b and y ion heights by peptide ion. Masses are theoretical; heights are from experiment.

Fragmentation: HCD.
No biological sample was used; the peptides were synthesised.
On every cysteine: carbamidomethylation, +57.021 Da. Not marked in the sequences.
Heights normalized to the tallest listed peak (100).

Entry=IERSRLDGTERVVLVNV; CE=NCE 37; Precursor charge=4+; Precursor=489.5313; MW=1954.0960
m/z | I | annotation
:-: | :-: | :-:
118.0863 | 24 | y1
232.1292 | 6 | y2
243.1339 | 5 | b2
321.6877 | 5 | b5++
378.2298 | 2 | b6++
399.2350 | 7 | b3
435.7432 | 58 | b7++
438.5689 | 45 | b11+++
471.5917 | 24 | b12+++
504.6145 | 100 | b13+++
542.3091 | 98 | b14+++
543.3193 | 4 | y10++
575.3320 | 26 | b15+++
579.2991 | 5 | b10++
613.3463 | 44 | b16+++
642.3682 | 2 | b5
657.3497 | 3 | b11++
706.8839 | 2 | b12++
755.4523 | 5 | b6
756.4181 | 15 | b13++

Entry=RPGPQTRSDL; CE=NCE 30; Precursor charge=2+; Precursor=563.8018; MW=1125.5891
m/z | I | annotation
:-: | :-: | :-:
247.1288 | 4 | y2
254.1611 | 15 | b2
397.2250 | 12 | b7++
440.7410 | 8 | b8++
485.7513 | 8 | y9++
498.2545 | 100 | b9++
536.2939 | 6 | b5
873.4424 | 14 | y8
970.4952 | 28 | y9

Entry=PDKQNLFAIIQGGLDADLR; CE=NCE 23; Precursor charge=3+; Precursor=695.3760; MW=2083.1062
m/z | I | annotation
:-: | :-: | :-:
175.1190 | 2 | y1
213.0870 | 1 | b2
288.2030 | 27 | y2
403.2299 | 2 | y3
408.7141 | 1 | y8++
422.2216 | 1 | b7++
457.7402 | 16 | b8++
472.7434 | 24 | y9++
474.2671 | 9 | y4
514.2822 | 58 | b9++
529.2855 | 22 | y10++
570.8242 | 38 | b10++
585.8275 | 4 | y11++
589.2940 | 17 | y5
621.3461 | 12 | y12++
634.8535 | 56 | b11++
663.3643 | 13 | b12++
694.8802 | 32 | y13++
696.3675 | 9 | b6
702.3781 | 9 | y6
748.4170 | 7 | b14++
759.3995 | 27 | y7
805.9305 | 4 | b15++
816.4210 | 100 | y8
843.4359 | 8 | b7
898.9625 | 23 | b17++
914.4730 | 14 | b8
944.4796 | 61 | y9
1027.5571 | 27 | b9
1057.5636 | 20 | y10
1140.6411 | 10 | b10
1170.6477 | 2 | y11

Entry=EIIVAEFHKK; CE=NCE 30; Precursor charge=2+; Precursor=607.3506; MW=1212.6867
m/z | I | annotation
:-: | :-: | :-:
147.1128 | 44 | y1
243.1339 | 93 | b2
275.2078 | 12 | y2
356.2180 | 41 | b3
380.2110 | 5 | y6++
412.2667 | 13 | y3
429.7452 | 20 | y7++
455.2864 | 7 | b4
486.2873 | 45 | y8++
542.8293 | 8 | y9++
559.3351 | 20 | y4
688.3777 | 29 | y5
759.4148 | 100 | y6
858.4832 | 89 | y7
971.5673 | 59 | y8

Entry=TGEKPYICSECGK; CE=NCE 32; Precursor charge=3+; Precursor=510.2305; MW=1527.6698
m/z | I | annotation
:-: | :-: | :-:
147.1128 | 21 | y1
159.0764 | 31 | b2
204.1343 | 24 | y2
288.1190 | 7 | b3
290.6234 | 2 | y5++
338.6687 | 7 | b6++
364.1649 | 51 | y3
370.6387 | 22 | y6++
416.2140 | 9 | b4
493.2075 | 27 | y4
513.2667 | 4 | b5
557.2388 | 11 | y9++
580.2396 | 75 | y5
583.2634 | 5 | b10++
621.2863 | 25 | y10++
676.3301 | 86 | b6
685.8076 | 7 | y11++
714.3183 | 31 | y12++
740.2702 | 100 | y6
789.4141 | 30 | b7
853.3542 | 13 | y7
1016.4176 | 5 | y8
1113.4703 | 33 | y9